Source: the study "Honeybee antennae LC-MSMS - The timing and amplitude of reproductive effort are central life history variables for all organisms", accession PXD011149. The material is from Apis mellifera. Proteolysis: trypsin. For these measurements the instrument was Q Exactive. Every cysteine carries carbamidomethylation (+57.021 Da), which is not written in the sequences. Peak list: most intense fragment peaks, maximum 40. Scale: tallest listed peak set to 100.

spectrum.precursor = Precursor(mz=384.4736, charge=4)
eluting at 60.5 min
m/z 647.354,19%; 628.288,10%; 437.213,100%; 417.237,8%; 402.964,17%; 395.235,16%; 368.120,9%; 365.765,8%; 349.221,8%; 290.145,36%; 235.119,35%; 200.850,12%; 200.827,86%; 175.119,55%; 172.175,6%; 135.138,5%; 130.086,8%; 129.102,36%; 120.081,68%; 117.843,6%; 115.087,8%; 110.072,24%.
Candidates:
  IKEALPHVPIFDR	90%
Precursor mass error: -0.9 ppm
Explained intensity: 61%
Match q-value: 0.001
From protein: Major royal jelly protein 1 (Mrjp1, O18330)
Taxon: Apis mellifera
Observed mass: 1533.865 Da
Peak annotations:
imm(H): 110.07
imm(F): 120.08
y1+: 175.12
internal PH: 235.12
y2+: 290.15
b7++: 395.24
y3+: 437.21
y5+: 647.35